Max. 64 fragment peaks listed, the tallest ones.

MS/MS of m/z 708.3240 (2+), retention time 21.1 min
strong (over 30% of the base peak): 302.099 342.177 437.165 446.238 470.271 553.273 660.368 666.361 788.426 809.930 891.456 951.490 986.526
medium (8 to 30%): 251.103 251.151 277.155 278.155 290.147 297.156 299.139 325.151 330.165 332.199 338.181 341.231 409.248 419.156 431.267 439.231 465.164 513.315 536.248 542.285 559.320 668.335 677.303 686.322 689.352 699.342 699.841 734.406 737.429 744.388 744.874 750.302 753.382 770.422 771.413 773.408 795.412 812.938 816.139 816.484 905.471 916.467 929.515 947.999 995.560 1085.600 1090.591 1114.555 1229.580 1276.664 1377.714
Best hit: ADDYYQTLGVDR [confident, 99%]
Monoisotopic mass: 1414.6365 Da | Precursor mass error: -2.1 ppm | Matched intensity: 36% | Bond coverage: 8 of 11 | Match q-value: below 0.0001 | From protein: Chaperone protein DnaJ (dnaJ, Q8KRC9) | Residues: 2-13 | Protein's organism: Myxococcus xanthus | Neutral mass: 1414.633 Da | Stretches of unproven order: A1-D2, G9-V10, D11-R12
Fragment assignments:
290.147	y2
302.099	b3
437.165	a4
446.238	y4
465.164	b4
559.320	y5
660.368	y6
770.422	y7-18
788.426	y7
951.490	y8
1114.555	y9
1229.580	y10

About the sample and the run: The sample analysed here came from Myxococcus xanthus DK 1622. Sample conditions: strain: DK1622 background; material: cells. The digestion used trypsin. The instrument was Orbitrap Exploris 480, and the fragmentation method was HCD.